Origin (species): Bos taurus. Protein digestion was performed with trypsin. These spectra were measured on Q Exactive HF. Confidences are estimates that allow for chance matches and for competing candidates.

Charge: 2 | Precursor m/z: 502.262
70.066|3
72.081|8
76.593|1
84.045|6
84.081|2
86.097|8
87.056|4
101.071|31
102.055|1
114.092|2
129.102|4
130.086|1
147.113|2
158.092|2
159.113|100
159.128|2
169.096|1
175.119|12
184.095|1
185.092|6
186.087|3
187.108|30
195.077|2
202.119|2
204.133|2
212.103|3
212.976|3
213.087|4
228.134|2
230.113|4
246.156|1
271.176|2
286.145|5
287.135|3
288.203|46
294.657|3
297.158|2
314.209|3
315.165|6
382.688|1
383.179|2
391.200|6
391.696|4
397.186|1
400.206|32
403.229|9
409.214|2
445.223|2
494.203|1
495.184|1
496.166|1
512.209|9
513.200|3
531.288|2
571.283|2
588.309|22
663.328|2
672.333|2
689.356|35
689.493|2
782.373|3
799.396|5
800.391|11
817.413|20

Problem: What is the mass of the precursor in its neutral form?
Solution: (m/z − 1.00728) × 2 = 1002.509 Da.

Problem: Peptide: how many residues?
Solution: Number of residues: 9.

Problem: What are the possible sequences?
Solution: SVQTGQDLR
Certainty: very strong
Other contenders: none

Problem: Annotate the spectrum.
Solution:
72.081	immonium V
84.045	immonium Q-NH3
86.097	immonium L/I
101.071	immonium Q
158.092	y1-NH3
159.113	a2
169.096	b2-H2O
175.119	y1
186.087	internal GQ
187.108	b2
202.119	internal QT-CO
212.103	internal QT-H2O
228.134	internal VQ
230.113	internal QT
271.176	y2-NH3
286.145	y5-NH3^2
287.135	internal QTG
288.203	y2
294.657	y5^2
297.158	b3-H2O
315.165	b3
400.206	y7-H2O^2
403.229	y3
409.214	y7^2
531.288	y4
571.283	y5-NH3
588.309	y5
672.333	y6-NH3
689.356	y6
800.391	y7-NH3
817.413	y7

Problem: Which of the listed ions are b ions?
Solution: b2 and b3.